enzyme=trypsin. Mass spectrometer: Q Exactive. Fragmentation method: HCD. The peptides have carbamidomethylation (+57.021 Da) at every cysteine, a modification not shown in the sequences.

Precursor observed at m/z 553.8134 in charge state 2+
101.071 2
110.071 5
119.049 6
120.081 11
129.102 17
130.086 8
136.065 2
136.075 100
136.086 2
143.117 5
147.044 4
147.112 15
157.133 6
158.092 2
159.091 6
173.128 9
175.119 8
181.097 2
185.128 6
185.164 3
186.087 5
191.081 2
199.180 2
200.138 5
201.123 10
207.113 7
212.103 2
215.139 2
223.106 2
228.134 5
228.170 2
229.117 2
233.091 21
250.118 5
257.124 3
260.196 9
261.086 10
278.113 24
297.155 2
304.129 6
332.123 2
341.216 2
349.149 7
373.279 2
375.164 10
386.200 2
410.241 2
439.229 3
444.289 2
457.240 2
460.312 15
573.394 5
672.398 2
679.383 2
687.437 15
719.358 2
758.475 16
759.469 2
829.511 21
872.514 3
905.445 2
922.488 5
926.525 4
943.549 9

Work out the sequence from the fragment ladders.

The uncharged mass of the precursor at m/z 553.8134 (2+) is 1105.612 Da.

y series, reading in from the C-terminus, initial value water plus a proton (19.018):
y1 147.112: +128.094 = K
y2 260.196: +113.084 = L/I
y3 373.279: +113.083 = L/I
y4 460.312: +87.033 = S
y5 573.394: +113.082 = L/I
y6 687.437: +114.043 = N
y7 758.475: +71.038 = A
y8 829.511: +71.036 = A
y9 943.549: +114.038 = N
The last y ion falls 163.07 short of MH+, which corresponds to Y

Reading the b ions from the N-terminus, with a proton (1.007) as the start:
b2 278.113: +277.106 = a mass that would fit N + Y
b3 349.149: +71.036 = A

The peptide YNAANISLLK is the match, with a theoretical mass of 1105.613 Da. These steps cannot tell L from I.

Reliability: 99%
Peak annotations:
129.102 y1-H2O
130.086 y1-NH3
136.075 immonium Y
147.112 y1
158.092 NA-CO internal
173.128 IS-CO internal
186.087 NA internal
200.138 NI-CO internal
201.123 IS internal
228.134 NI internal
250.118 a2
257.124 NAA internal
260.196 y2
261.086 b2-NH3
278.113 b2
332.123 b3-NH3
349.149 b3
373.279 y3
386.200 ANIS internal
460.312 y4
573.394 y5
687.437 y6
758.475 y7
829.511 y8
926.525 y9-NH3
943.549 y9